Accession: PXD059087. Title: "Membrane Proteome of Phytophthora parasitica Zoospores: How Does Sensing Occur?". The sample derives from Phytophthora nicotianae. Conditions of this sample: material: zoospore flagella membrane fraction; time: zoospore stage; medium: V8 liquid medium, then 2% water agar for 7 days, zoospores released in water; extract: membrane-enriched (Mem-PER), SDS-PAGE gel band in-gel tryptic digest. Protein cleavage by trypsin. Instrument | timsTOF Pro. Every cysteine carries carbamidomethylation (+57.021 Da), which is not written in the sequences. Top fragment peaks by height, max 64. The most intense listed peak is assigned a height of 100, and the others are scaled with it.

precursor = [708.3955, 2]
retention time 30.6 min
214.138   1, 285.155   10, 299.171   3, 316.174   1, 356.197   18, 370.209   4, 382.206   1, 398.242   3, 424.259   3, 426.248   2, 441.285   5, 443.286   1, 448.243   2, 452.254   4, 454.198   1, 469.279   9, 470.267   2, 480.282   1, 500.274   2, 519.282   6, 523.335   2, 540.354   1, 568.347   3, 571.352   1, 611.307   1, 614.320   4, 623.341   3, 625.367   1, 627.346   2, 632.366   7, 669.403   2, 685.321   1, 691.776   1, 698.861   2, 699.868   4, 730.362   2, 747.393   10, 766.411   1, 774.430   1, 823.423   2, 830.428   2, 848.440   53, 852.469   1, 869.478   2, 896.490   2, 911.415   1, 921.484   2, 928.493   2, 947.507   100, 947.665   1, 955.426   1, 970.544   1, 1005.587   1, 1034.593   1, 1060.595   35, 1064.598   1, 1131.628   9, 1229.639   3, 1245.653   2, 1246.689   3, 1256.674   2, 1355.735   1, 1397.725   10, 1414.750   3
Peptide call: AVNAIVTDLAETAK 0.99
Modified residues: none | Error: +6.8 ppm | Share of listed intensity explained: 78% | Bonds covered: 9 of 13 | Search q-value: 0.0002 | Order taken from the database: A1-V2, E11-K14
Ion assignments:
285.155  b3+
299.171  internal NAI
356.197  b4+
398.242  internal VNAI
441.285  a5+
448.243  y4+
452.254  b5-NH3+
469.279  b5+
519.282  y5+
540.354  a6+
568.347  b6+
623.341  y12++
632.366  y6+
669.403  b7+
730.362  y7-NH3+
747.393  y7+
766.411  b8-H2O+
830.428  y8-H2O+
848.440  y8+
947.507  y9+
1060.595  y10+
1131.628  y11+